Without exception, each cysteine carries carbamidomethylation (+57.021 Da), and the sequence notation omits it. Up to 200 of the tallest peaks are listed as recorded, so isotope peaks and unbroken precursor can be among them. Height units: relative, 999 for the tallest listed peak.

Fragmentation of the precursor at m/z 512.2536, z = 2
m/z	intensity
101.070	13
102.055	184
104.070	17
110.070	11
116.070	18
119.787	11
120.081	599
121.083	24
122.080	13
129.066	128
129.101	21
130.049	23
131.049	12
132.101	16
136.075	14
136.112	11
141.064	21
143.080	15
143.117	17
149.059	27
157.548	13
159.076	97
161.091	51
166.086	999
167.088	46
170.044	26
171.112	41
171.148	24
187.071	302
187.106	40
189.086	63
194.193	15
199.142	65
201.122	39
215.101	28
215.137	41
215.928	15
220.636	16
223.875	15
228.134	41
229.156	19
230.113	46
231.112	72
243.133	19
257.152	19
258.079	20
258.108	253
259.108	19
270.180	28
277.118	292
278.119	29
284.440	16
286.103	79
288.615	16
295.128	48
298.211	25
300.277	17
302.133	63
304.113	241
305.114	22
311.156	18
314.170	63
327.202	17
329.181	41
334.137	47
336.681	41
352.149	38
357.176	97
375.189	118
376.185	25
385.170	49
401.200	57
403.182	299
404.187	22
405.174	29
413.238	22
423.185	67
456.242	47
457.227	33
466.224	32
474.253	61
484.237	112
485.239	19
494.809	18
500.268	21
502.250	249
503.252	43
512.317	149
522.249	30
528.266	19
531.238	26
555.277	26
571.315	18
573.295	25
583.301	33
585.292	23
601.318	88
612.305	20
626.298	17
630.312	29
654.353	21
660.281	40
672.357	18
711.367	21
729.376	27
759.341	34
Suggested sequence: TSDVVVAGEF
Confidence: 99%
Chemical formula: C45H70N10O17
Error: +0.6 ppm
Bonds covered: 8 of 9
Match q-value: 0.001
Peptide ends: one end was not made by the enzyme
Peak identities: 166.09 [y1]; 120.08 [immonium F]; 187.07 [int(GE)]; 403.18 [b4]; 277.12 [y2-H2O]; 258.11 [int(AGE)]; 502.25 [b5]; 304.11 [b3]; 102.06 [immonium E]; 129.07 [int(AG)]; 375.19 [a4]; 484.24 [b5-H2O]; 159.08 [int(GE-CO)]; 357.18 [int(VAGE)]; 601.32 [b6]; 286.10 [b3-H2O]; 423.19 [y4]; 199.14 [int(VV)]; 189.09 [b2]; 302.13 [int(SDV)]; 314.17 [int(DVV)]; 474.25 [a5]; 401.20 [int(SDVV)]; 161.09 [a2]; 385.17 [b4-H2O]; 295.13 [y2]; 334.14 [y3-H2O]; 167.09 [y1 isotope]; 503.25 [b5 isotope]; 228.13 [int(VAG)]; 171.11 [int(VA)]; 187.11 [int(DV-CO)]; 352.15 [y3]; 583.30 [b6-H2O]; 522.25 [y5]; 405.17 [y4-H2O]; 278.12 [y2-H2O isotope]; 215.10 [int(DV)]; 270.18 [int(VVA)]; 729.38 [b8]; 298.21 [int(VVV)]; 121.08 [immonium F isotope]; 171.15 [int(VV-CO)]; 404.19 [b4 isotope]; 305.11 [b3 isotope]; 413.24 [int(DVVV)]; 711.37 [b8-H2O]; 259.11 [int(AGE) isotope]; 485.24 [b5-H2O isotope]; 672.36 [b7]; 327.20 [int(VVAG)]; 143.12 [int(VA-CO)]; 101.07 [int(AG-CO)]

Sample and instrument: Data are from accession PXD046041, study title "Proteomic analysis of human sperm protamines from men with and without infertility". Species sampled: Homo sapiens. Conditions of this sample: material: sperm; extract: acid-extracted protamines, gel bands of protamine 1 and 2. The protease here was chymotrypsin. The experiment used Orbitrap Fusion Lumos as its mass spectrometer.